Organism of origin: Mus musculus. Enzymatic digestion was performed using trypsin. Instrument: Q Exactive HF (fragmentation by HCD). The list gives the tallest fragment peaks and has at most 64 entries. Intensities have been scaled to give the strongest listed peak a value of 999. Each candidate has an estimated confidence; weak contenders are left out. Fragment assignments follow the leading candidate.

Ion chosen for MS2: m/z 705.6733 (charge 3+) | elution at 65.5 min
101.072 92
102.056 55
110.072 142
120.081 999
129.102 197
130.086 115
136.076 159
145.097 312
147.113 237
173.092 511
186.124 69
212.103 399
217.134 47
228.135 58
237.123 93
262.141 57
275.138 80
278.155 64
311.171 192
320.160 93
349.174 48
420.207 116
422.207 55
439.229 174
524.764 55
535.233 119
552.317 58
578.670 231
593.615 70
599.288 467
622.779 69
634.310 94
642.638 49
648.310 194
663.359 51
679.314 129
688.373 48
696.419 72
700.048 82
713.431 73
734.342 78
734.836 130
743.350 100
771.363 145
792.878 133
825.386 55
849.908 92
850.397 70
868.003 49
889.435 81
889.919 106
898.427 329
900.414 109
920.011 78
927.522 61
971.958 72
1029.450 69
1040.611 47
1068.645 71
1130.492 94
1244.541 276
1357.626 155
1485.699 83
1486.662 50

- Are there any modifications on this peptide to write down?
  No.

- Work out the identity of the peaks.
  [(101.072, "Q immonium"), (102.056, "E immonium"), (110.072, "H immonium"), (120.081, "F immonium"), (129.102, "y1-H2O"), (130.086, "y1-NH3"), (145.097, "a2"), (147.113, "y1"), (173.092, "b2"), (212.103, "int(PN)"), (228.135, "int(VQ)"), (262.141, "y2"), (311.171, "int(PNV)"), (320.160, "b3"), (349.174, "y3"), (420.207, "y4"), (439.229, "int(PNVQ)"), (535.233, "y5"), (552.317, "int(PNVQI)"), (599.288, "y16+++"), (622.779, "y11++"), (634.310, "y6"), (648.310, "y17+++"), (679.314, "y12++"), (734.342, "y13-H2O++"), (734.836, "y13-NH3++"), (743.350, "y13++"), (771.363, "y7"), (792.878, "y14++"), (849.908, "y15++"), (889.435, "y16-H2O++"), (889.919, "y16-NH3++"), (898.427, "y16++"), (900.414, "y8"), (971.958, "y17++"), (1029.450, "y9"), (1130.492, "y10"), (1244.541, "y11"), (1357.626, "y12"), (1485.699, "y13")]

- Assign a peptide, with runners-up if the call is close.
  TAFPNVQINTEEHVDASDK
Confidence in the match: confident